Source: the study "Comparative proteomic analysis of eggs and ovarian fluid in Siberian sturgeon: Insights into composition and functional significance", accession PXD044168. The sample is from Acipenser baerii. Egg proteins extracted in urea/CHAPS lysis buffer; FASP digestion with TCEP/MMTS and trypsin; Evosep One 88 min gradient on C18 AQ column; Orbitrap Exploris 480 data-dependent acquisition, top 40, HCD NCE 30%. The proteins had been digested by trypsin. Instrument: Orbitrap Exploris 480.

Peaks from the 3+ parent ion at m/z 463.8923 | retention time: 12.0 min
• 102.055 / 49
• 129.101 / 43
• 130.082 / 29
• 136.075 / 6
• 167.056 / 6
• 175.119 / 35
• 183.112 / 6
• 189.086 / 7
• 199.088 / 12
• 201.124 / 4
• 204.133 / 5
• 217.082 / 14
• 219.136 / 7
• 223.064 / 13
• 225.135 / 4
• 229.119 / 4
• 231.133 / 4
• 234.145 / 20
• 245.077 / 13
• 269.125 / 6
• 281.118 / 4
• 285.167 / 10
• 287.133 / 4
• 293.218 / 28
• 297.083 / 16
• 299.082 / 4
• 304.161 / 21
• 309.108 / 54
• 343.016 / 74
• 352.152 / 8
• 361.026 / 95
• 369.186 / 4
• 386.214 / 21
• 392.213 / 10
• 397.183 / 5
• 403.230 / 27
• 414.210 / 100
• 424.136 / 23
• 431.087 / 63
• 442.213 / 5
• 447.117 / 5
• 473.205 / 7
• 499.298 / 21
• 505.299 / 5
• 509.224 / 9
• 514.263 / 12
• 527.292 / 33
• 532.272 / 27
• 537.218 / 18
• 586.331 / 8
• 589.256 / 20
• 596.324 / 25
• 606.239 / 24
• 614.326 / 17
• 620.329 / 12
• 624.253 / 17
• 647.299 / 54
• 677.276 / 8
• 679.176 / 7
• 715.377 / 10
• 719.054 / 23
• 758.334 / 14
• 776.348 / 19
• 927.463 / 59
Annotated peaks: 175.119 (y1), 304.161 (y2), 403.230 (y3), 532.272 (y4), 647.299 (y5), 776.348 (y6), 285.167 (b3), 414.210 (b4), 527.292 (b5), 614.326 (b6), 287.133 (y2-NH3), 514.263 (y4-H2O), 758.334 (y6-H2O), 397.183 (b4-NH3), 386.214 (a4), 499.298 (a5), 586.331 (a6), 102.055 (E immonium)
Potential peptides:
  RAGELSEDEVER (almost certain, 99%)
PTMs: none
Chemical formula: C55H92N18O24
Precursor error: +1.4 ppm
Backbone bonds with an ion: 9 of 11
Neutral mass: 1388.655 Da
Order taken from the database: R1-G3